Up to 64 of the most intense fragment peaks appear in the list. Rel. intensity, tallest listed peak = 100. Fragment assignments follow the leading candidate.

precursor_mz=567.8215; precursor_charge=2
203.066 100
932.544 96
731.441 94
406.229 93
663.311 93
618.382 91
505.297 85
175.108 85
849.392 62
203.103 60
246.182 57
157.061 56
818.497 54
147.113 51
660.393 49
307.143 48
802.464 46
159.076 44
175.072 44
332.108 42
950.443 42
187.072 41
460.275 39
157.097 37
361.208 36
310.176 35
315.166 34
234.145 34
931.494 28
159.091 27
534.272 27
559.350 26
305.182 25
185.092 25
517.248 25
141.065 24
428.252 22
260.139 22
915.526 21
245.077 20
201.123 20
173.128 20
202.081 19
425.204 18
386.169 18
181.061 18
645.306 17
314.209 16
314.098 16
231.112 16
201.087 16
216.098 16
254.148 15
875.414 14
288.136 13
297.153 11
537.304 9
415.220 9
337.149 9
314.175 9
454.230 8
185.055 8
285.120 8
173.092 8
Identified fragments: y1 +K at 147.113, y2 +S at 234.145, y3 +A at 305.182, y4 +T at 406.229, y5 +V at 505.297, y6 +I at 618.382, y8 +SL at 818.497, y9 +N at 932.544, b2 +TT at 203.103, b2-H2O at 185.092, b4-H2O at 386.169, a2 at 175.108, internal NSL-H2O at 297.153, internal SLI at 314.209, internal NSL at 315.166, internal NSLI at 428.252
Candidate: TTNSLIVTASK - 99%
Share of listed intensity explained: 35% | Backbone bonds with an ion: 8 of 10 | Protein: Type II secretion system protein GspD (B9G79_10885, A0A1Z3N9B1) | Residues: 425-435 | Organism: Bdellovibrio bacteriovorus | Neutral mass: 1133.628 Da | Residues whose order the peaks leave open: S4-L5
Likely co-fragmented peptide: SDEAATVVDVK (2+), giving b2 at 203.066, y2 at 246.182, b3 at 332.108, y3 at 361.208, y4 at 460.275, y6 at 660.393, y8 at 802.464

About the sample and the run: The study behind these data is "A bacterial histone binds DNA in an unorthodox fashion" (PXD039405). Conditions of this sample: organism: Bdellovibrio bacteriovorus; material: cells; extract: whole cell extract; method: Q Exactive, HCD, 120 min gradient. Enzymatic digestion was performed using trypsin. Fragment ions were generated by HCD.